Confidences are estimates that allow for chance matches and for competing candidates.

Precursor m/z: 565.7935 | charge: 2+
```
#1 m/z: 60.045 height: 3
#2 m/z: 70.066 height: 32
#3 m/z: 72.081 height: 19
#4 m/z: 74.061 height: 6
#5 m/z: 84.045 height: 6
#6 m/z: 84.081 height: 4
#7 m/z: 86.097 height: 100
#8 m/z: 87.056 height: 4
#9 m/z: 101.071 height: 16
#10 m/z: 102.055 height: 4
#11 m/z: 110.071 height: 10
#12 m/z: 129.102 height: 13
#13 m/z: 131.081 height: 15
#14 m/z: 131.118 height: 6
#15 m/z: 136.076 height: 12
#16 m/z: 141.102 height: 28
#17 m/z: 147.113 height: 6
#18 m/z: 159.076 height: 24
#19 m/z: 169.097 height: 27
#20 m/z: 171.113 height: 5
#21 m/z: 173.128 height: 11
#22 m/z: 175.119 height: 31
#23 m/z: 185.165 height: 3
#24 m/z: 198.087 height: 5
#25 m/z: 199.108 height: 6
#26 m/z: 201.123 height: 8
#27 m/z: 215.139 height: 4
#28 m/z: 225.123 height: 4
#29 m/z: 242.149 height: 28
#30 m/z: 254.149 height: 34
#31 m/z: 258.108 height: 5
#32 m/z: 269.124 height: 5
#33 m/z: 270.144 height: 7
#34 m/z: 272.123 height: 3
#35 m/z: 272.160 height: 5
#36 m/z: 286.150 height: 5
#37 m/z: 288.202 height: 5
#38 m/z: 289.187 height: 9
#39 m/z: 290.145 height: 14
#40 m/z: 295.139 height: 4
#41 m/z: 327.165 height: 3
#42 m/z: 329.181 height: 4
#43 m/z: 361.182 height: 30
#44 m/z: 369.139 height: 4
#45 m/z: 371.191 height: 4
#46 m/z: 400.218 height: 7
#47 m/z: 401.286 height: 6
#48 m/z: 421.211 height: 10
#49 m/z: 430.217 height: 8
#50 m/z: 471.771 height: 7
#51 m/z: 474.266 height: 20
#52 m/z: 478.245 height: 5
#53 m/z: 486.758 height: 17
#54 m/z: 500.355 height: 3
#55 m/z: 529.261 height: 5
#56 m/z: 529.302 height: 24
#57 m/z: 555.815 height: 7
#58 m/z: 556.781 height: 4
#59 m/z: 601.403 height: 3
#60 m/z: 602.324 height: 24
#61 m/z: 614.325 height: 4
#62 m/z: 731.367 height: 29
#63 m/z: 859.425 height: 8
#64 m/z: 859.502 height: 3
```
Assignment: ASLQEQLADR
Conf.: high
Formula: C46H79N15O18 | Calculated monoisotopic mass: 1129.5728 Da | Bonds covered: 8 of 9 | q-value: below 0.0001 | Protein: Uncharacterized protein (CNAG_01161, J9VQW3) | Position in protein: 226-235 | Protein's organism: Cryptococcus neoformans | Precursor neutral mass: 1129.572 Da | Order taken from the database: A1-S2
Identified fragments: 86.097 L/I immonium, 254.149 b3-H2O, 175.119 y1, 361.182 y3, 731.367 y6, 242.149 internal LQ, 159.076 b2, 602.324 y5, 474.266 y4, 486.758 y8++, 101.071 Q immonium, 131.081 a2, 290.145 y2, 173.128 internal SL-CO, 421.211 y7-H2O++, 430.217 y7++, 201.123 internal SL, 859.425 y7, 400.218 b4, 84.045 E-H2O immonium, 272.160 b3, 529.261 b5, 258.108 internal QE, 478.245 y8-NH3++, 329.181 internal SLQ, 102.055 E immonium, 371.191 internal LQE, 60.045 S immonium
Looks chimeric with: APTGSNTVLLR [z=2] - 169.097 b2, 270.144 b3, 288.202 y2, 327.165 b4, 401.286 y3, 500.355 y4, 601.403 y5, 859.502 y8

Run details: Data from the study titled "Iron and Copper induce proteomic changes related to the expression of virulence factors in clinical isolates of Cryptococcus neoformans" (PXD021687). Sample origin: Cryptococcus neoformans VNI. Experimental condition: strain: clinical isolate 2807 (VNI); material: cytoplasmic protein extract of yeast cells; medium: minimal medium. Enzymatic digestion was performed using trypsin. Spectra were acquired on Q Exactive HF.